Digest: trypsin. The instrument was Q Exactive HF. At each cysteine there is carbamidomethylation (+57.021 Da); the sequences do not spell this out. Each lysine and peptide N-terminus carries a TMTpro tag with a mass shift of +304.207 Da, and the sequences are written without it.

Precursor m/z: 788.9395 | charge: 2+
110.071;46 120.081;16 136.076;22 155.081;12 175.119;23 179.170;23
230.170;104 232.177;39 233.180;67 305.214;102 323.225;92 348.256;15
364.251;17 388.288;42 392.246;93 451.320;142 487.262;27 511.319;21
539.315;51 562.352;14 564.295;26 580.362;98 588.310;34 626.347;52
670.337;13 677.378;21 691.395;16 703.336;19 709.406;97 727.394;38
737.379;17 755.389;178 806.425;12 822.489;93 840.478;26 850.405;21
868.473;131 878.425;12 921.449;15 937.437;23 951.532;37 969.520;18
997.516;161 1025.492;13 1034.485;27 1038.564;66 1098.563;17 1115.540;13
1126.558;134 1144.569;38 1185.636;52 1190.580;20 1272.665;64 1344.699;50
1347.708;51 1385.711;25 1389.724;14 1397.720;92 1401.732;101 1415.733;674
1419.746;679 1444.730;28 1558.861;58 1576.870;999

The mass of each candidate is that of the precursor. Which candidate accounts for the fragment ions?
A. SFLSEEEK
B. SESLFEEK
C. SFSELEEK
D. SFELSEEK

C.

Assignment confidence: confident, 99%
Marked peaks: 451.320 y1 +K, 580.362 y2 +E, 709.406 y3 +E, 822.489 y4 +L, 951.532 y5 +E, 1038.564 y6 +S, 1185.636 y7 +F, 392.246 b1 +S, 539.315 b2 +F, 626.347 b3 +S, 755.389 b4 +E, 868.473 b5 +L, 997.516 b6 +E, 1126.558 b7 +E, 562.352 y2-H2O, 691.395 y3-H2O, 737.379 b4-H2O, 364.251 a1, 511.319 a2, 727.394 a4, 840.478 a5, 969.520 a6, 1098.563 a7, 1576.870 precursor, 120.081 immonium F, 305.214 intact tag